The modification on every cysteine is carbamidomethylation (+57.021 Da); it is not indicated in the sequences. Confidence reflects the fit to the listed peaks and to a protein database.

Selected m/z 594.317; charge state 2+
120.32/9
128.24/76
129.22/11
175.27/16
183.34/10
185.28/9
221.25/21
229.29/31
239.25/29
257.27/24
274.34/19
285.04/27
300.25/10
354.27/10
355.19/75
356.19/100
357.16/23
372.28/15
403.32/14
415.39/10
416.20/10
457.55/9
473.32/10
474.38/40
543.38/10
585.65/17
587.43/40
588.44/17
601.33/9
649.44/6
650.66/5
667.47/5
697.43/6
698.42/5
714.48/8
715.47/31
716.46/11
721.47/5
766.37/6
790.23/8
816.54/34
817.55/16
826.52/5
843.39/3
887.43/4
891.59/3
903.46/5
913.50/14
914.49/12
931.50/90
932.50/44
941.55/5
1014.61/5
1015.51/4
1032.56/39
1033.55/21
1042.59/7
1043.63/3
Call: (ac)-LTDTQLAEVR
Estimated confidence: high
Competing matches: n/a
Chemical formula: C50H86N14O19
Calculated mass: 1186.6194 Da
Matched intensity: 61%
Taxon: Arabidopsis thaliana
Precursor neutral mass: 1186.619 Da
Peak identities:
120.32/9 [unassigned]
128.24/76 [a1]
129.22/11 [unassigned]
175.27/16 [y1]
183.34/10 [unassigned]
185.28/9 [unassigned]
221.25/21 [unassigned]
229.29/31 [a2]
239.25/29 [b2-H2O]
257.27/24 [b2]
274.34/19 [y2]
285.04/27 [unassigned]
300.25/10 [unassigned]
354.27/10 [b3-H2O]
355.19/75 [unassigned]
356.19/100 [unassigned]
357.16/23 [unassigned]
372.28/15 [b3]
403.32/14 [y3]
415.39/10 [unassigned]
416.20/10 [unassigned]
457.55/9 [unassigned]
473.32/10 [b4]
474.38/40 [y4]
543.38/10 [unassigned]
585.65/17 [prec-H2O++]
587.43/40 [y5]
588.44/17 [y5 isotope]
601.33/9 [b5]
649.44/6 [unassigned]
650.66/5 [unassigned]
667.47/5 [unassigned]
697.43/6 [unassigned]
698.42/5 [unassigned]
714.48/8 [b6]
715.47/31 [y6]
716.46/11 [y6 isotope]
721.47/5 [unassigned]
766.37/6 [unassigned]
790.23/8 [unassigned]
816.54/34 [y7]
817.55/16 [y7 isotope]
826.52/5 [unassigned]
843.39/3 [unassigned]
887.43/4 [unassigned]
891.59/3 [unassigned]
903.46/5 [unassigned]
913.50/14 [y8-H2O]
914.49/12 [unassigned]
931.50/90 [y8]
932.50/44 [y8 isotope]
941.55/5 [unassigned]
1014.61/5 [y9-H2O]
1015.51/4 [unassigned]
1032.56/39 [y9]
1033.55/21 [y9 isotope]
1042.59/7 [unassigned]
1043.63/3 [unassigned]

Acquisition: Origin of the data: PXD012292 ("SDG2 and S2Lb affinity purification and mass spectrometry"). This sample is of Arabidopsis thaliana origin. Conditions of this sample: material: seedlings; time: 10 days old. The peptides result from digestion with trypsin. Acquisition instrument: Orbitrap Fusion. Fragments were measured at unit resolution, so match them within 0.5 m/z.